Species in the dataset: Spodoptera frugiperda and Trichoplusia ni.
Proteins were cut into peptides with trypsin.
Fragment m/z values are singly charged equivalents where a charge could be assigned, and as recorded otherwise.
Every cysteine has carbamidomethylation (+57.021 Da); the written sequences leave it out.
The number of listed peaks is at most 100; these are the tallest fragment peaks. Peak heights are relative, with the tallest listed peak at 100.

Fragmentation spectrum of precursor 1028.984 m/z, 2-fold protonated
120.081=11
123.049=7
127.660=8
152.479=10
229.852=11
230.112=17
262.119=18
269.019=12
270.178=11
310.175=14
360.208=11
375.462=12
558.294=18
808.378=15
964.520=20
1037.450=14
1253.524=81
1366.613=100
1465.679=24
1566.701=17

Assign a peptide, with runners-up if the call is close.
FNTQTVLSENDSYTFYK 0.90

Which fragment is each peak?
120.081 [immonium F]; 230.112 [internal TQ]; 262.119 [b2]; 310.175 [y2]; 558.294 [y4]; 808.378 [y6]; 1037.450 [y8]; 1253.524 [y10]; 1366.613 [y11]; 1465.679 [y12]

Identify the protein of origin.
Glycerate kinase (LOC113495301, A0A7E5VNB4, Trichoplusia ni), residues 435 to 451.